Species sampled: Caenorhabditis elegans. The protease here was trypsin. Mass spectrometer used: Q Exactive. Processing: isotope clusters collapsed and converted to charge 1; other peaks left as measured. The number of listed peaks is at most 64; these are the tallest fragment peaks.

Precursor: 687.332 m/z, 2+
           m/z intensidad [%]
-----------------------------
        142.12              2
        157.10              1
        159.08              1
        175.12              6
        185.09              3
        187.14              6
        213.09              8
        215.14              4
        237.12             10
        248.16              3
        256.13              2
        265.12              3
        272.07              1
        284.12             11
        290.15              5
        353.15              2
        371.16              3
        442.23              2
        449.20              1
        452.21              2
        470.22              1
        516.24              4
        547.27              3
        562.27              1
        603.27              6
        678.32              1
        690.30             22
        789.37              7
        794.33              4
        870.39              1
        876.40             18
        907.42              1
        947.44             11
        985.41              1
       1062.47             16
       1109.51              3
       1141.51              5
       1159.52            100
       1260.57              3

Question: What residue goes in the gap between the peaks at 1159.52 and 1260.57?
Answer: A gap of 101.05 fits threonine (T), residue mass 101.05.

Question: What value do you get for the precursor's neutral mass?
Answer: 1372.649 Da, which is the difference m/z − 1.00728 multiplied by 2.

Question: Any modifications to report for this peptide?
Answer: Yes. The peptide carries the following: deamidation on N4.

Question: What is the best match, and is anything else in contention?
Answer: LTPN(deam)ASVSSPEDR (99%)

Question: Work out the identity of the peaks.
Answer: {"y1": 175.12, "y2": 290.15, "y4": 516.24, "y5": 603.27, "y6": 690.30, "y7": 789.37, "y8": 876.40, "y9": 947.44, "y10": 1062.47, "y11": 1159.52, "y12": 1260.57, "b2": 215.14, "y11-H2O": 1141.51, "a2": 187.14, "internal SP-CO": 157.10, "internal AS": 159.08, "internal SP": 185.09, "internal PN(deam)": 213.09, "internal PN(deam)A": 284.12, "internal PN(deam)AS": 371.16, "internal PN(deam)ASV": 470.22}